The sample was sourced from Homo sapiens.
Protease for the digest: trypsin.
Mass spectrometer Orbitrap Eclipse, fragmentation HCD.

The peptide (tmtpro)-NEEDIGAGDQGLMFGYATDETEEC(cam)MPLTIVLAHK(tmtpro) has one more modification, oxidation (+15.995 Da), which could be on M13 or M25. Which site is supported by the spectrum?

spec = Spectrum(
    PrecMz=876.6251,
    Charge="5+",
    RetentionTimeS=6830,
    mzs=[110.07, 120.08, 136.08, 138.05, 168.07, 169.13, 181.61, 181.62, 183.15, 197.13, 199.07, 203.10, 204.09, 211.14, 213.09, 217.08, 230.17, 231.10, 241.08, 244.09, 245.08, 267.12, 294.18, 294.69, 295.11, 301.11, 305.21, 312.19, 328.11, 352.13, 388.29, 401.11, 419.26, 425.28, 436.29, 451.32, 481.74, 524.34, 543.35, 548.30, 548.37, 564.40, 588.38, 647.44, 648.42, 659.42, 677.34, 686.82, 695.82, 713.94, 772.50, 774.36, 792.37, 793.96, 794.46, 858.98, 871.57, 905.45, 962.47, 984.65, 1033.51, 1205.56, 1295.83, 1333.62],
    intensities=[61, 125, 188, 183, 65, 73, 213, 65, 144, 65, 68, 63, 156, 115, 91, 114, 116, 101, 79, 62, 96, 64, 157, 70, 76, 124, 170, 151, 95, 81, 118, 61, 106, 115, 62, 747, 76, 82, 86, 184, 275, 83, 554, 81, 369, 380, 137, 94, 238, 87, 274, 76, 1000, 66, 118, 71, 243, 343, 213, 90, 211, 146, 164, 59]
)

(tmtpro)-NEEDIGAGDQGLM(ox)FGYATDETEEC(cam)MPLTIVLAHK(tmtpro), with M13 as the site. A modification at M13 accounts for y10²⁺ at 713.94 and y11²⁺ at 793.96, whereas one at M25 does not.

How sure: firm, 98%
Matched peaks: 110.07 is imm. H; 120.08 is imm. F; 136.08 is imm. Y; 183.15 is PL-CO internal; 199.07 is TD-H2O internal; 203.10 is ET-CO internal; 211.14 is PL internal; 213.09 is ET-H2O internal; 217.08 is TD internal; 231.10 is ET internal; 244.09 is DQ internal; 245.08 is ED internal; 267.12 is M(ox)F-CO internal; 294.18 is PLT-H2O internal; 294.69 is y2²⁺; 295.11 is M(ox)F internal; 301.11 is GDQ internal; 305.21 is whole tag; 312.19 is PLT internal; 352.13 is M(ox)FG internal; 419.26 is b1; 425.28 is PLTI internal; 436.29 is y5²⁺; 451.32 is y1; 524.34 is PLTIV internal; 543.35 is y7²⁺; 548.30 is b2; 588.38 is y2; 648.42 is y9²⁺; 659.42 is y3; 677.34 is b3; 713.94 is y10²⁺; 772.50 is y4; 774.36 is b4-H2O; 792.37 is b4; 793.96 is y11²⁺; 794.46 is y11²⁺+i; 871.57 is y5; 905.45 is b5; 962.47 is b6; 984.65 is y6; 1033.51 is b7; 1205.56 is b9; 1295.83 is y9; 1333.62 is b10